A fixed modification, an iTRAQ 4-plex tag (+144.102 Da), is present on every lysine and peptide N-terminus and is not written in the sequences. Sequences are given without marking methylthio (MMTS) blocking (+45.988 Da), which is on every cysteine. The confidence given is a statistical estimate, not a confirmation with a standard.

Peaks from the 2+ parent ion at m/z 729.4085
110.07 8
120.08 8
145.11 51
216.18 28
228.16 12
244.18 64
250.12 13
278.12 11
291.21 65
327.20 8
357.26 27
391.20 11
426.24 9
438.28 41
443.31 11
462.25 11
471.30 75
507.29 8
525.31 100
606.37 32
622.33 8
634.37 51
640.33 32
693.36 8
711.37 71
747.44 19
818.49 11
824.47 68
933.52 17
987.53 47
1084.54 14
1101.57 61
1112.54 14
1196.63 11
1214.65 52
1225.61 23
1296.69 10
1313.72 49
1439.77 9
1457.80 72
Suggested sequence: VINYLADSFK (0.99)
Modifications: only the fixed ones
Chemical formula: C63[13C]6H108N14[15N]2O18
Calculated monoisotopic mass: 1456.8170 Da
Error: -9.9 ppm
Matched intensity: 78%
Bond coverage: 9 of 9
Protein match: Chaperone protein DnaK (dnaK, B5ENA3)
Protein positions: 236-245
Neutral mass: 1456.802 Da
Residues the ladder does not order: none
Fragment assignments:
120.08,imm F
145.11,intact tag
216.18,a1
244.18,b1
291.21,y1
357.26,b2
438.28,y2
443.31,a3
471.30,b3
525.31,y3
606.37,a4
622.33,y4-H2O
634.37,b4
640.33,y4
693.36,y5-H2O
711.37,y5
747.44,b5
818.49,b6
824.47,y6
933.52,b7
987.53,y7
1084.54,y8-NH3
1101.57,y8
1196.63,y9-H2O
1214.65,y9

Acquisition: Sample from Acidithiobacillus ferrooxidans ATCC 53993. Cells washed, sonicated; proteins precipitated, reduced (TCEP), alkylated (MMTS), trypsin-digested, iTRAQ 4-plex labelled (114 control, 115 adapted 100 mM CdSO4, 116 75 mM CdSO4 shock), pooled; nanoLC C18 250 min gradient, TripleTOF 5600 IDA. The peptides result from digestion with trypsin. Spectrometer: TripleTOF 5600.